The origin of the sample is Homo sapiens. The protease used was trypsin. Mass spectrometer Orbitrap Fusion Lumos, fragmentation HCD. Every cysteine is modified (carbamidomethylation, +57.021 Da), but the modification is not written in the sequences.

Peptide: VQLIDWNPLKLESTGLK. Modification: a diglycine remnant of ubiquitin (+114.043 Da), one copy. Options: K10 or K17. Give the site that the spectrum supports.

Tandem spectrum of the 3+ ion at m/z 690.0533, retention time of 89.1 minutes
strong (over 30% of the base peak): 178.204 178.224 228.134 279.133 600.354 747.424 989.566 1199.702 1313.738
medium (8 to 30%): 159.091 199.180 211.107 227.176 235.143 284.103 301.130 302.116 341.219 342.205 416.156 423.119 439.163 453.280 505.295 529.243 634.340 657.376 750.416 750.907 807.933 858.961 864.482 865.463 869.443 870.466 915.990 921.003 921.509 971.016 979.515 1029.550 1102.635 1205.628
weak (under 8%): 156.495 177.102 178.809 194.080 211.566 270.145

The location is K10: VQLIDWNPLK(gg)LESTGLK. y_5 at 505.295, y_6 at 634.340 and y_7 at 747.424 can be matched with the modification on K10, but not with it on K17.

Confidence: confident
Fragment matches: 159.091 -> imm. W; 199.180 -> LI-CO internal; 211.107 -> b_2-NH3; 227.176 -> LI internal; 228.134 -> b_2; 301.130 -> WN internal; 302.116 -> DW internal; 341.219 -> b_3; 342.205 -> LID internal; 416.156 -> DWN internal; 453.280 -> PLK(gg) internal; 505.295 -> y_5; 529.243 -> IDWN internal; 600.354 -> y_10²⁺; 634.340 -> y_6; 657.376 -> y_11²⁺; 747.424 -> y_7; 750.416 -> y_12²⁺; 807.933 -> y_13²⁺; 864.482 -> y_14²⁺; 869.443 -> b_7; 921.003 -> y_15²⁺; 921.509 -> y_15²⁺ iso1; 989.566 -> y_8; 1102.635 -> y_9; 1199.702 -> y_10; 1313.738 -> y_11